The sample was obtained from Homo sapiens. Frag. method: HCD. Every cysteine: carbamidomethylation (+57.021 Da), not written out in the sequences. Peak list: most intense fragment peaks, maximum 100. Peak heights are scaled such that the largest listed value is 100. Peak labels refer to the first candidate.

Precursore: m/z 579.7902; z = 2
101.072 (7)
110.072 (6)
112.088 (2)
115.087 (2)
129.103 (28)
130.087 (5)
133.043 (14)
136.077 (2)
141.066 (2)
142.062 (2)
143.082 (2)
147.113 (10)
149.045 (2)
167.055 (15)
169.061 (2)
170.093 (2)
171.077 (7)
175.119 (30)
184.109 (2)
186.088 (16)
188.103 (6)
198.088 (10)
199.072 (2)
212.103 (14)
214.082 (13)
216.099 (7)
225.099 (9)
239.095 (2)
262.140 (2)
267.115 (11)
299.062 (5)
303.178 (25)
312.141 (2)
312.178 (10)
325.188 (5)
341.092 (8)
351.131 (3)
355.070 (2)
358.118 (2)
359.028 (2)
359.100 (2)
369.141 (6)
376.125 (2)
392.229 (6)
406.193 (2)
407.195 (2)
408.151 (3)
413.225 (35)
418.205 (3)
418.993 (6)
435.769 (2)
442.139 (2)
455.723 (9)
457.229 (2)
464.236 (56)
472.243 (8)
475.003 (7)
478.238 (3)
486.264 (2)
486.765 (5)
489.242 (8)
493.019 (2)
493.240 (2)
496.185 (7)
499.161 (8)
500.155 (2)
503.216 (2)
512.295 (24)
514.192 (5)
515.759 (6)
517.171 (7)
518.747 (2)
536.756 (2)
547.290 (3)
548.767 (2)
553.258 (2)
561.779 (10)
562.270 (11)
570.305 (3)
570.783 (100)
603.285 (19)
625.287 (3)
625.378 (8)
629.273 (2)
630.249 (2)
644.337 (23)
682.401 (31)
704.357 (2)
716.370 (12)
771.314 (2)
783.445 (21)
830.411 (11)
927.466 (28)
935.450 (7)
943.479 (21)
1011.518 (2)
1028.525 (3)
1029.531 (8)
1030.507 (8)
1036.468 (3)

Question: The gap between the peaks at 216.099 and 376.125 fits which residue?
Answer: Taking the difference yields 160.026, in agreement with cysteine (C) with carbamidomethylation, residue mass 160.031.

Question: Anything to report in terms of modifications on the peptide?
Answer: Nope.

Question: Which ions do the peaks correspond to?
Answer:
* 101.072 = a1
* 110.072 = immonium H
* 112.088 = immonium R-NH3
* 133.043 = immonium C(cam)
* 175.119 = y1
* 188.103 = a2
* 198.088 = b2-H2O
* 199.072 = b2-NH3
* 216.099 = b2
* 312.178 = y2
* 358.118 = b3-H2O
* 359.100 = b3-NH3
* 376.125 = b3
* 392.229 = y7²⁺
* 413.225 = y3
* 472.243 = y8²⁺
* 512.295 = y4
* 515.759 = y9²⁺
* 517.171 = b5-NH3
* 570.783 = p-H2O²⁺
* 625.378 = y5
* 629.273 = b6-H2O
* 630.249 = b6-NH3
* 682.401 = y6
* 783.445 = y7
* 943.479 = y8
* 1030.507 = y9

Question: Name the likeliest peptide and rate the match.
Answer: QSCTGLVTHR, confident